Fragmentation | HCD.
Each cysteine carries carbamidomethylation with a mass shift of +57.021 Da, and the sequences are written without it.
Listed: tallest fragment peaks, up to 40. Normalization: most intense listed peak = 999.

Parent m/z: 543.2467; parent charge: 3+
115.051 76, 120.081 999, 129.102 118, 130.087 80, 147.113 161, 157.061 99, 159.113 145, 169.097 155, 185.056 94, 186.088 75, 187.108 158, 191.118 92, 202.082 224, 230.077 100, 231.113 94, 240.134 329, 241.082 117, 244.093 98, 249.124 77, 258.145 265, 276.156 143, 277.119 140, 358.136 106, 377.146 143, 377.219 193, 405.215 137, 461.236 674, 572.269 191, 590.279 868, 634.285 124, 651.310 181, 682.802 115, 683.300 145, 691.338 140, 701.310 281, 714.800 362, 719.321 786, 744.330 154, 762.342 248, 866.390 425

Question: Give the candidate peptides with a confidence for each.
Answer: VSAFGGDQFEEGQEK
Chance of being right: 99%

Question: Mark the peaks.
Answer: 115.051 is int(GG), 120.081 is imm. F, 129.102 is y1-H2O, 130.087 is y1-NH3, 147.113 is y1, 159.113 is a2, 169.097 is b2-H2O, 186.088 is int(GQ), 187.108 is b2, 230.077 is int(GGD), 240.134 is b3-H2O, 244.093 is int(DQ), 249.124 is int(FE-CO), 258.145 is b3, 276.156 is y2, 277.119 is int(FE), 358.136 is int(GGDQ), 377.146 is int(FGGD), 377.219 is a4, 405.215 is b4, 461.236 is y4, 572.269 is y5-H2O, 590.279 is y5, 634.285 is b7, 701.310 is y6-H2O, 719.321 is y6, 744.330 is b8-H2O, 762.342 is b8, 866.390 is y7